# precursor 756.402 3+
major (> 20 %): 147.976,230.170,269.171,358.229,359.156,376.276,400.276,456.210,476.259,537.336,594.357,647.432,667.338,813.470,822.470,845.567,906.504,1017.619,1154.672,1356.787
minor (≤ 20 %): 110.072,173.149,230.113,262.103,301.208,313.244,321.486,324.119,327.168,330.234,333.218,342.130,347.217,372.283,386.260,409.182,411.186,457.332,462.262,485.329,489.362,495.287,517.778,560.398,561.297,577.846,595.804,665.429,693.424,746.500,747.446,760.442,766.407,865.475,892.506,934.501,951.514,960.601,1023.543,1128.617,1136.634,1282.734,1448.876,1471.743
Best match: [TMT6plex]-AVHGVEETSSEVK[TMT6plex]PPNE 99%
Molecular formula: C92[13C]8H161N23[15N]2O34; Calculated monoisotopic mass: 2266.1847 Da; Explained intensity: 50%; Protein's organism: Canis lupus; Measured neutral mass: 2266.184 Da; Order taken from the database: T8-S9, S10-V12, N16-E17
Ions assigned: 456.210 is y4, 230.170 is whole tag, 594.357 is b4, 822.470 is b6, 476.259 is b7++, 400.276 is b2, 359.156 is y3, 906.504 is b13++, 813.470 is y5, 537.336 is b3, 269.171 is b3++, 693.424 is b5, 517.778 is b8-H2O++, 457.332 is internal VK[TMT6plex], 110.072 is Imm-H, 301.208 is b1, 1128.617 is y8, 372.283 is a2, 342.130 is y3-NH3, 347.217 is b5++, 665.429 is a5, 951.514 is b7, 262.103 is y2, 561.297 is b9-H2O++

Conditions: The material is from Canis lupus familiaris. The sample: strain: MDCK-II. The protein sample was treated with trypsin for digestion. MS used: Orbitrap Fusion Lumos.